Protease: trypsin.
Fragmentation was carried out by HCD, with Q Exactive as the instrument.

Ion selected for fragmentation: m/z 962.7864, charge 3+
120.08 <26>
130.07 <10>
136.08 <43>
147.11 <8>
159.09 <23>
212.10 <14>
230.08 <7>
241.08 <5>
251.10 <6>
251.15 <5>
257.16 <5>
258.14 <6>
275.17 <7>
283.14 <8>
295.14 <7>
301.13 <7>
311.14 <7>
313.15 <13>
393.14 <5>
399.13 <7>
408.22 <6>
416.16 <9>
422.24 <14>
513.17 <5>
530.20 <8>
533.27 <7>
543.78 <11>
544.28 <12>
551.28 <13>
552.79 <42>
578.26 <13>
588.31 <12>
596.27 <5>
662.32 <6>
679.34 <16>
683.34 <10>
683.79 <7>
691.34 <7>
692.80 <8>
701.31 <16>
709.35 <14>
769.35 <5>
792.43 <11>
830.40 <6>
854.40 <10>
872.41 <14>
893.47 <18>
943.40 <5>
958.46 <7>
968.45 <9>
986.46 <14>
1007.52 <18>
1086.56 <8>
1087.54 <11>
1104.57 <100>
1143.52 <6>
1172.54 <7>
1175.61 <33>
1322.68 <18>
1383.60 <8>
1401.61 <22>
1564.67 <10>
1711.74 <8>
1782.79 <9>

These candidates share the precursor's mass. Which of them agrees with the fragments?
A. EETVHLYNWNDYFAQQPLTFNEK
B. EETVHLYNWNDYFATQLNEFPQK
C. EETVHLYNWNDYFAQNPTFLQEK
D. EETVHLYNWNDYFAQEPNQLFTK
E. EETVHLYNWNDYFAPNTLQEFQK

Final answer: E, EETVHLYNWNDYFAPNTLQEFQK.

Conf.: confident
Interpreted peaks: immonium F at 120.08 | immonium Y at 136.08 | y1 at 147.11 | immonium W at 159.09 | int(PN) at 212.10 | int(ND) at 230.08 | b2-H2O at 241.08 | int(HL) at 251.15 | y2-H2O at 257.16 | y2-NH3 at 258.14 | y2 at 275.17 | int(YF-CO) at 283.14 | int(PNT-H2O) at 295.14 | int(NW) at 301.13 | int(YF) at 311.14 | int(PNT) at 313.15 | int(NDY) at 393.14 | int(WND) at 416.16 | y3 at 422.24 | int(NWND) at 530.20 | y4-H2O at 533.27 | y9-H2O 2+ at 543.78 | y9-NH3 2+ at 544.28 | y4 at 551.28 | y9 2+ at 552.79 | b5-H2O at 578.26 | y10 2+ at 588.31 | b5 at 596.27 | y5-NH3 at 662.32 | y5 at 679.34 | int(PNTLQE) at 683.34 | b6-H2O at 691.34 | b11-NH3 2+ at 692.80 | b11 2+ at 701.31 | b6 at 709.35 | y6 at 792.43 | b7-H2O at 854.40 | b7 at 872.41 | y7 at 893.47 | a8 at 958.46 | b8-H2O at 968.45 | b8 at 986.46 | y8 at 1007.52 | y9-H2O at 1086.56 | y9-NH3 at 1087.54 | y9 at 1104.57 | b9 at 1172.54 | y10 at 1175.61 | y11 at 1322.68 | b11-H2O at 1383.60 | b11 at 1401.61 | b12 at 1564.67 | b13 at 1711.74 | b14 at 1782.79